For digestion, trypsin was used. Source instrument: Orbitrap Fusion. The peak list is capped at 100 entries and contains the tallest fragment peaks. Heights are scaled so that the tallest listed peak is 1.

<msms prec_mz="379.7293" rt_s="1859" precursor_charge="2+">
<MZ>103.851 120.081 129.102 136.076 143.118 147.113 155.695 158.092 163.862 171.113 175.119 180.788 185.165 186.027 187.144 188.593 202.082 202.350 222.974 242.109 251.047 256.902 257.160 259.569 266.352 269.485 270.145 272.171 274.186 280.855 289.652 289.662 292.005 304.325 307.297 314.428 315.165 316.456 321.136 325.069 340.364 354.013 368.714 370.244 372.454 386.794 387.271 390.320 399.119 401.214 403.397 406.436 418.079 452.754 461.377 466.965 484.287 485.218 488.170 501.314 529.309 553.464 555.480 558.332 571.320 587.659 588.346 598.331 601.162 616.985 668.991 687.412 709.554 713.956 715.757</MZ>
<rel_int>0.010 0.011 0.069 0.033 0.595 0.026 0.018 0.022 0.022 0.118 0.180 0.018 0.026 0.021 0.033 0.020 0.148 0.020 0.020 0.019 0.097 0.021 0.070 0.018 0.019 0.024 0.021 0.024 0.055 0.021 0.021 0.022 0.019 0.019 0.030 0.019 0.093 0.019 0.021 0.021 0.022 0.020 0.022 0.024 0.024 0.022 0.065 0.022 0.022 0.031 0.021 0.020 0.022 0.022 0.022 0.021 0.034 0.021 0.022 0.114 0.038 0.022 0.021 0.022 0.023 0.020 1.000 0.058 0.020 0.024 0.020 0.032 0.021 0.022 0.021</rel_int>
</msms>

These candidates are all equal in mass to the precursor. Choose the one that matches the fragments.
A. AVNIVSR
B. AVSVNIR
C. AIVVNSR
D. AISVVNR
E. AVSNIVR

Option E. b and y ions matched to peaks: 4 for A, 5 for B, 2 for C, 2 for D and 7 for E.

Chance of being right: 99%
Ion assignments: y5 at 588.346 | a2 at 143.118 | y1 at 175.119 | internal SN at 202.082 | b2 at 171.113 | y4 at 501.314 | internal SNI at 315.165 | y2-NH3 at 257.160 | y3 at 387.271 | y2 at 274.186 | y4-NH3 at 484.287 | y6 at 687.412 | y3-NH3 at 370.244 | y5-NH3 at 571.320 | y1-NH3 at 158.092